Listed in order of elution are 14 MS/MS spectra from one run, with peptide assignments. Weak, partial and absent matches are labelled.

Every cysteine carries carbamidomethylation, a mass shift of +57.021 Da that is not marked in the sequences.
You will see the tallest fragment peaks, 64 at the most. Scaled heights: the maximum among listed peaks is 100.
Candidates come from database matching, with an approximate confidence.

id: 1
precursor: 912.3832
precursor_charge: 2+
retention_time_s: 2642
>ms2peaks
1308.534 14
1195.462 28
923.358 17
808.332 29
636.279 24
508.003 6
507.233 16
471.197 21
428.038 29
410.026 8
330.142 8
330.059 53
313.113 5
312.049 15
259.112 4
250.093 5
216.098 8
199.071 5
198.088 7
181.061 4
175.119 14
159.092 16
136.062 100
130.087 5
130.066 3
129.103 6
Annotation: 159.092 -> immonium W, 175.119 -> y1, 198.088 -> b2-H2O, 199.071 -> b2-NH3, 216.098 -> b2, 313.113 -> b3-NH3, 330.142 -> b3, 507.233 -> y5, 636.279 -> y6, 808.332 -> y8, 923.358 -> y9, 1195.462 -> y12, 1308.534 -> y13
Match: QSNWLSGQN[Deamidated]GDEGGSMR (secure, 99%)

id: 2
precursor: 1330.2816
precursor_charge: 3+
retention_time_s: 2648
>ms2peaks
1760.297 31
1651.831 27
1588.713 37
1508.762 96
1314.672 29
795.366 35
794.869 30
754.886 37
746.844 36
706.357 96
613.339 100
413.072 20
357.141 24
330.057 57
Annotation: 357.141 -> b4, 613.339 -> y6, 706.357 -> y13++, 754.886 -> y14++, 1508.762 -> y14, 1760.297 -> y32++
Match: GSDPIPGAEQY[Phospho]GRPQASAQ[Deamidated]PQYTPPPQQNYAPQAAAR (outside chance, 10%); alternatively GSDPIPGAEQY[Phospho]GRPQASAQPQ[Deamidated]YTPPPQQNYAPQAAAR (outside chance, 10%); alternatively GSDPIPGAEQY[Phospho]GRPQ[Deamidated]ASAQPQYTPPPQQNYAPQAAAR (outside chance, 10%); alternatively GSDPIPGAEQYGRPQAS[Phospho]AQPQYTPPPQQNYAPQAAAR as its M+1 isotope (outside chance, 10%)

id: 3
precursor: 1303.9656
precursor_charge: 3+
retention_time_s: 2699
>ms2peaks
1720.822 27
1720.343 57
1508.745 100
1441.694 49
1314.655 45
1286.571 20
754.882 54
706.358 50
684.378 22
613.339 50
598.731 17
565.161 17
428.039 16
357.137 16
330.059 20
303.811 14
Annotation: 357.137 -> b4, 613.339 -> y6, 684.378 -> y7, 706.358 -> y13++, 754.882 -> y14++, 1314.655 -> y12, 1508.745 -> y14
Match: GSDPIPGAEQYGRPQASAQPQYTPPPQQNYAPQAAAR as its M+2 isotope (outside chance, 25%); alternatively GSDPIPGAEQYGRPQASAQPQ[Deamidated]YTPPPQQNYAPQAAAR as its M+1 isotope (outside chance, 10%); alternatively GSDPIPGAEQYGRPQ[Deamidated]ASAQPQYTPPPQQNYAPQAAAR as its M+1 isotope (outside chance, 10%); alternatively GSDPIPGAEQ[Deamidated]YGRPQASAQPQYTPPPQQNYAPQAAAR as its M+1 isotope (outside chance, 10%)
The 1 Da shift has two readings: isotope or deamidation.

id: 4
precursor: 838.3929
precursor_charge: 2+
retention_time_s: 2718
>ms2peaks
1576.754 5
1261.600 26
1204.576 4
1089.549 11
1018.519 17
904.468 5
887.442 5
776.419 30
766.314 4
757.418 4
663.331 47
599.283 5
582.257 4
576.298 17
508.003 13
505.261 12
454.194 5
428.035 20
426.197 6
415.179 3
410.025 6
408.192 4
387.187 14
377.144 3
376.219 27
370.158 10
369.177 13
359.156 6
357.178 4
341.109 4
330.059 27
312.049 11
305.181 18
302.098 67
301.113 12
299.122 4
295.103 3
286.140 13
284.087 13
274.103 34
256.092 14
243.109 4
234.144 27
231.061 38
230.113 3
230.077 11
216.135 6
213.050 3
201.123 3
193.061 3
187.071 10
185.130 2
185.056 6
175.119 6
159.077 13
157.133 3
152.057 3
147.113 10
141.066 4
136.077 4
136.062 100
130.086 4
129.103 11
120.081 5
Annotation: 129.103 -> y1-H2O, 130.086 -> y1-NH3, 141.066 -> int SA-H2O, 147.113 -> y1, 157.133 -> int AI-CO, 159.077 -> int SA, 185.130 -> int AI, 187.071 -> int N[Deamidated]A, 201.123 -> int LS, 213.050 -> b2-H2O, 216.135 -> y2-H2O, 230.113 -> int AAS, 231.061 -> b2, 234.144 -> y2, 243.109 -> int NQ, 274.103 -> a3, 284.087 -> b3-H2O, 286.140 -> int IGD, 301.113 -> int DAN, 302.098 -> b3, 305.181 -> y3, 357.178 -> int N[Deamidated]AIG, 359.156 -> int SAEA, 376.219 -> y4, 387.187 -> a4, 415.179 -> b4, 454.194 -> b5-H2O, 505.261 -> y5, 576.298 -> y6, 663.331 -> y7, 776.419 -> y8, 887.442 -> y9-NH3, 904.468 -> y9, 1018.519 -> y10, 1089.549 -> y11, 1204.576 -> y12, 1261.600 -> y13
Match: DN[Deamidated]AIGDANQLSAEAASK (secure, 98%)

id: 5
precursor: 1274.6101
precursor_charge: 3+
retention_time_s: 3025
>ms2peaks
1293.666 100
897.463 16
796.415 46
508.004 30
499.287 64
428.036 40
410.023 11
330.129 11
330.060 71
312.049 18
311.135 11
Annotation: 311.135 -> b3-H2O, 330.129 -> int AEE, 499.287 -> y5, 796.415 -> y8, 897.463 -> y9, 1293.666 -> y13
Match: EQAQETETEQKVEEQQAVAEEIPAVETPAEPSAPK as its M+1 isotope (outside chance, 25%); alternatively EQ[Deamidated]AQETETEQKVEEQQAVAEEIPAVETPAEPSAPK (outside chance, 10%); alternatively EQAQETETEQKVEEQQ[Deamidated]AVAEEIPAVETPAEPSAPK (outside chance, 5%); alternatively EQAQETETEQKVEEQ[Deamidated]QAVAEEIPAVETPAEPSAPK (outside chance, 5%)
The 1 Da shift has two readings: isotope or deamidation.

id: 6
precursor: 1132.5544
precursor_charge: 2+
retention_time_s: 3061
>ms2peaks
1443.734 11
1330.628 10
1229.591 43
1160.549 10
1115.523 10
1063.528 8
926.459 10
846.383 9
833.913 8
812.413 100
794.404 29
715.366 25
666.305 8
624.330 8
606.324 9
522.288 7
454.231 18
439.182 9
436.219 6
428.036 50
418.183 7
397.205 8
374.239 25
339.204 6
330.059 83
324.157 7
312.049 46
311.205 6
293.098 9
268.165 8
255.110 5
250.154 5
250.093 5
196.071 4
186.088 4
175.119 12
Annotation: 250.154 -> b3-H2O, 268.165 -> b3, 324.157 -> int PPE, 339.204 -> b4, 374.239 -> y4, 436.219 -> b5-H2O, 439.182 -> int PPED, 454.231 -> b5, 606.324 -> b7-H2O, 624.330 -> b7, 715.366 -> y7, 794.404 -> y8-H2O, 812.413 -> y8, 926.459 -> y9, 1063.528 -> y10, 1229.591 -> y12-H3PO4, 1330.628 -> y13-H3PO4, 1443.734 -> y14-H3PO4
Match: GPLADGIVITPS[Phospho]HNPPEDGGIK (probable, 95%)

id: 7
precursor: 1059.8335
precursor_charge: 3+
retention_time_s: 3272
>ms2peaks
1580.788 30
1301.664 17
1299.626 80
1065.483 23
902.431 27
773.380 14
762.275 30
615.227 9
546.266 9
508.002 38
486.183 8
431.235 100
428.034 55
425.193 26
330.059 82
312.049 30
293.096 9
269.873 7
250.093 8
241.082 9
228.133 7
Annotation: 228.133 -> int LN, 425.193 -> b3, 431.235 -> y4, 546.266 -> y5, 773.380 -> y7, 902.431 -> b8, 1065.483 -> b9, 1299.626 -> y12, 1580.788 -> y15
Match: TWHVTYGGYTSDTQPALPSNVELNN[Deamidated]GAQR (probable, 90%)

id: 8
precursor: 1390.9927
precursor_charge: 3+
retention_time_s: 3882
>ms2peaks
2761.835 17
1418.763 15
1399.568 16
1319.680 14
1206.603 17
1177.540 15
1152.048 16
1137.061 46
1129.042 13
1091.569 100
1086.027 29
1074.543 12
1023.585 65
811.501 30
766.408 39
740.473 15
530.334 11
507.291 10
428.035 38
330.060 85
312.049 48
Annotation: 507.291 -> y4, 766.408 -> y7, 1074.543 -> y10-NH3, 1091.569 -> y10, 1206.603 -> y11, 1319.680 -> y12, 1418.763 -> y13
Match: SYPQHTIITEESGEHAGEEQDVQWVIDPLDGTTNFVK as its M+1 isotope (uncertain, 55%)

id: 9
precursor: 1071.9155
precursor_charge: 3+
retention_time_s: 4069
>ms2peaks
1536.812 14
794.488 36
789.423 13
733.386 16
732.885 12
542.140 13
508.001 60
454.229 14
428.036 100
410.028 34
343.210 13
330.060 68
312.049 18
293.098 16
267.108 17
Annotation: 267.108 -> b2, 343.210 -> y3, 454.229 -> int DQPI, 732.885 -> b15++, 733.386 -> b15++ M+1, 789.423 -> b16++, 794.488 -> y7
Match: HEGPLGAGHLGDLPLLVVNDAGVADQPIIAPR as its M+2 isotope (uncertain, 50%); alternatively HEGPLGAGHLGDLPLLVVN[Deamidated]DAGVADQPIIAPR as its M+1 isotope (outside chance, 10%)
The 1 Da shift has two readings: isotope or deamidation.

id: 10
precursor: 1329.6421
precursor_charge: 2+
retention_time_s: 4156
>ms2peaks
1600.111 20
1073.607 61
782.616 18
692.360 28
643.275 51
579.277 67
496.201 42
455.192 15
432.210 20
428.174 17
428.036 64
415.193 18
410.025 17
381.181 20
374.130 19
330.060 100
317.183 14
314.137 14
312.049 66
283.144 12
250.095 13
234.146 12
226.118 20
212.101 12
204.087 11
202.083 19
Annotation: 234.146 -> y2, 317.183 -> y3-CH4SO, 374.130 -> b4, 381.181 -> y3, 415.193 -> int VNSN, 432.210 -> y4-CH4SO, 455.192 -> b5-H2O, 496.201 -> y4, 579.277 -> y5-CH4SO, 643.275 -> y5, 692.360 -> y6-CH4SO
Match: DSNGVNSNVTSGSLQLTQVLFDM[Oxidation]SK as its M+1 isotope (uncertain, 55%)

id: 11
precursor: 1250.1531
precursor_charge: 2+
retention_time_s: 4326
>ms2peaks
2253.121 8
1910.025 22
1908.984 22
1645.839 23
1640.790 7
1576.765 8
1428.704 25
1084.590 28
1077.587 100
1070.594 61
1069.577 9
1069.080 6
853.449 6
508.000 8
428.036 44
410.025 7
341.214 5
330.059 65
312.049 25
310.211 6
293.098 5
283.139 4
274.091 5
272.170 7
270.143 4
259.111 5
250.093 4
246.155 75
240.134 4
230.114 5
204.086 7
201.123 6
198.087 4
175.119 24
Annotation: 175.119 -> y1, 201.123 -> int LS, 230.114 -> b2, 240.134 -> int PAA, 246.155 -> y2, 853.449 -> b8, 1069.080 -> y20-NH3++, 1069.577 -> b20++, 1070.594 -> y10, 1077.587 -> y20++, 1428.704 -> b13, 1645.839 -> y15, 2253.121 -> b21
Match: TQDPAALRPYLSDGLAQLLNDAR as its M+1 isotope (probable, 90%)

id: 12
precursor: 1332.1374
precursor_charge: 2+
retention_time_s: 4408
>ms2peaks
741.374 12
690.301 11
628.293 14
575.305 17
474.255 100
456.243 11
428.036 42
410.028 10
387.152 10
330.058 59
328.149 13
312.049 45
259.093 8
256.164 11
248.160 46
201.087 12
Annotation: 201.087 -> int AE, 248.160 -> y2, 256.164 -> b3, 259.093 -> int EE, 328.149 -> int TPE, 387.152 -> int AEEG, 456.243 -> b5, 474.255 -> y4, 575.305 -> y5, 741.374 -> b8
Match: ALAAEEGVVAMGETGLDYFYTPETK as its M+1 isotope (probable, 90%)

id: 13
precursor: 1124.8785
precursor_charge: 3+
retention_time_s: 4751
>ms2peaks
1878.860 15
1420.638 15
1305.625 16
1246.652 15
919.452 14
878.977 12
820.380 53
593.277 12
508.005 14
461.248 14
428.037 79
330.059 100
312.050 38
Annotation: 461.248 -> y4, 593.277 -> b5, 820.380 -> y7, 919.452 -> y8, 1305.625 -> y12, 1420.638 -> y13, 1878.860 -> y17
Match: KMDAFIQYGIVAGVQAMQDSGLEVTEENATR as its M+1 isotope (uncertain, 50%)

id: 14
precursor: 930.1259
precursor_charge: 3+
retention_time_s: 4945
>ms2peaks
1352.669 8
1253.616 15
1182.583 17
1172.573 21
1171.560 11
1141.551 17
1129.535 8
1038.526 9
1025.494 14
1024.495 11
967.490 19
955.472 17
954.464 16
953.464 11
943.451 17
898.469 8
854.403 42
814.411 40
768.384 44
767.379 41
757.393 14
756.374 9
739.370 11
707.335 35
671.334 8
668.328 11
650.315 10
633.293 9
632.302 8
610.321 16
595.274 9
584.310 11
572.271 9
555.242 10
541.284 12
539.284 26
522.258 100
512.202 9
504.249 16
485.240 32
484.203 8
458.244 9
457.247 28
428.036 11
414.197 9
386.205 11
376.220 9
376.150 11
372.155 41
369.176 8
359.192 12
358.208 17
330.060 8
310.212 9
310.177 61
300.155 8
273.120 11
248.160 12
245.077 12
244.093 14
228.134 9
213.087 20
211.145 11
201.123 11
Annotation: 213.087 -> int PD, 228.134 -> int NI, 244.093 -> int GAD, 273.120 -> b3, 300.155 -> int IGE, 310.177 -> y2, 358.208 -> a4, 369.176 -> b4-NH3, 376.150 -> int PDY, 386.205 -> b4, 414.197 -> int NIGE, 504.249 -> y4-H2O, 522.258 -> y4, 555.242 -> b6-NH3, 572.271 -> b6, 632.302 -> y5-H2O, 633.293 -> y5-NH3, 650.315 -> y5, 668.328 -> b7-NH3, 707.335 -> y6, 739.370 -> b8-NH3, 854.403 -> y7, 898.469 -> b10, 955.472 -> b11, 967.490 -> y8, 1038.526 -> y9, 1141.551 -> b13, 1182.583 -> y11, 1253.616 -> y12, 1352.669 -> y13
Match: ASNIGEIAAAGADM[Oxidation]FVAGSAIFGQPDYK as its M+1 isotope (probable, 90%)

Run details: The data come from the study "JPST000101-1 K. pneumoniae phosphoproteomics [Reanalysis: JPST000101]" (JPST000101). The sample was taken from Klebsiella pneumoniae. Conditions of this sample: extract: phosphopeptide enrichment. Proteins were proteolysed with trypsin. Acquisition instrument: TripleTOF 5600.